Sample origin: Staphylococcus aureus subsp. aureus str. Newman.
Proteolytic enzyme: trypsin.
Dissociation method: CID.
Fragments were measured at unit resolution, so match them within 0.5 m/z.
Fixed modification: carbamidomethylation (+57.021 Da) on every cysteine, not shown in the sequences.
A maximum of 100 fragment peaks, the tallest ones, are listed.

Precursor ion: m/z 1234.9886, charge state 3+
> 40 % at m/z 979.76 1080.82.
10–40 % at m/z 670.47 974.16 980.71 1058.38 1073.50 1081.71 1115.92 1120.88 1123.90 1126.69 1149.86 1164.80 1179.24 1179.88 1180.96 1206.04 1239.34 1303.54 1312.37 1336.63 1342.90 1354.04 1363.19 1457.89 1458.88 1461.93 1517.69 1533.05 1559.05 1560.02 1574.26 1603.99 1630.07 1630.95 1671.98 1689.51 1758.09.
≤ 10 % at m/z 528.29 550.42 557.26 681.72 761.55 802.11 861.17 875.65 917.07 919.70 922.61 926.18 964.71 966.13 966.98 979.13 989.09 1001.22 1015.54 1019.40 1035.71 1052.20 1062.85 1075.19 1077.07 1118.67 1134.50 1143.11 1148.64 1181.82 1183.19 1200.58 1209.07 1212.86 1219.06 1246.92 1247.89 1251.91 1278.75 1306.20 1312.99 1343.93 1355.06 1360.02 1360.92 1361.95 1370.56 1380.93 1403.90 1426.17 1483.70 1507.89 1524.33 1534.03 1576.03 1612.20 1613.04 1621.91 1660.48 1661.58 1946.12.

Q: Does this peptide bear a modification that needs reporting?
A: Yes, report a heavy SILAC label on R10 and a heavy SILAC label on K34.

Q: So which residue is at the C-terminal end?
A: Residue: lysine (K).

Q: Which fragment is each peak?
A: y6 (670.47), y9 +PIV (979.76), y10 +T (1080.82), y11 +V (1179.88), y12 +Y (1342.90), y13 +D (1457.89), y14 +T (1559.05), y15 +A (1630.07), y16 +Q (1758.09), y26 2+ (1426.17), y27 2+ +D (1483.70), y31 2+ (1689.51), b10 (1148.64), b13 +VLT (1461.93), b14 +A (1533.05), b15 +A (1603.99), b18 +TQL (1946.12), b20 2+ +QA (1073.50), b21 2+ +T (1123.90), b24 2+ +DYV (1312.37), b25 2+ +T (1363.19), b28 2+ +PIV (1517.69), b29 2+ +L (1574.26), y10-H2O (1062.85), b24-H2O 2+ (1303.54), b25-H2O 2+ (1354.04), a15 (1576.03), y9 M+1 (980.71), y10 M+1 (1081.71), y11 M+1 (1180.96), y13 M+1 (1458.88), b14 M+1 (1534.03), y14 M+1 (1560.02), y15 M+1 (1630.95)

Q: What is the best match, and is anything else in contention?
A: IVLPEGEDER(+10.01)VLTAATQLQATDYVTPIVLGDETK(+8.01) [99%]